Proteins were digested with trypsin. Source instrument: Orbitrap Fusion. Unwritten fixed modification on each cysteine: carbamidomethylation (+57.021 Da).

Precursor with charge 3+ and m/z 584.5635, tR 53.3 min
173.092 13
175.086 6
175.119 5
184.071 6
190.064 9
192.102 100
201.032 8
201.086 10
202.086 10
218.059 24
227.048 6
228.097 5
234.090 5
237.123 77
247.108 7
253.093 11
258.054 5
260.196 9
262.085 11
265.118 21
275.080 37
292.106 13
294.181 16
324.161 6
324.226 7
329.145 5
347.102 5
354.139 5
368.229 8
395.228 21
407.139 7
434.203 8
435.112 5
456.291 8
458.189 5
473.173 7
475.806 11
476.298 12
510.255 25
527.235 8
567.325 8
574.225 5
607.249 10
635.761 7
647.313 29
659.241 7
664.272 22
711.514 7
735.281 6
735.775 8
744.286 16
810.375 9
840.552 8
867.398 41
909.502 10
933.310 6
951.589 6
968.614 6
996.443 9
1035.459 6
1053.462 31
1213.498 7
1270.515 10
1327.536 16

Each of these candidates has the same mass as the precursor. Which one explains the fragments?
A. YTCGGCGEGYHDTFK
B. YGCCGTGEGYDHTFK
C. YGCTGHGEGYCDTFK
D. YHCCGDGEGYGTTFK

Which one? A, YTCGGCGEGYHDTFK. A count of matched b and y ions gives 19 for A, 10 for B, 7 for C and 2 for D.

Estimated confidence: 99%
Interpreted peaks: 190.064 [internal-CG-CO], 218.059 [internal-CG], 234.090 [internal-TC-CO], 237.123 [a2], 247.108 [b2-H2O], 253.093 [internal-HD], 262.085 [internal-TC], 265.118 [b2], 275.080 [internal-CGG], 294.181 [y2], 324.161 [y5^2], 347.102 [internal-CGE], 354.139 [internal-HDT], 395.228 [y3], 407.139 [b3-H2O], 434.203 [y7^2], 435.112 [internal-CGGC], 510.255 [y4], 527.235 [y9^2], 607.249 [y10^2], 635.761 [y11^2], 647.313 [y5], 664.272 [y12^2], 735.281 [y13-H2O^2], 735.775 [y13-NH3^2], 744.286 [y13^2], 810.375 [y6], 867.398 [y7], 996.443 [y8], 1035.459 [y9-H2O], 1053.462 [y9], 1213.498 [y10], 1270.515 [y11], 1327.536 [y12]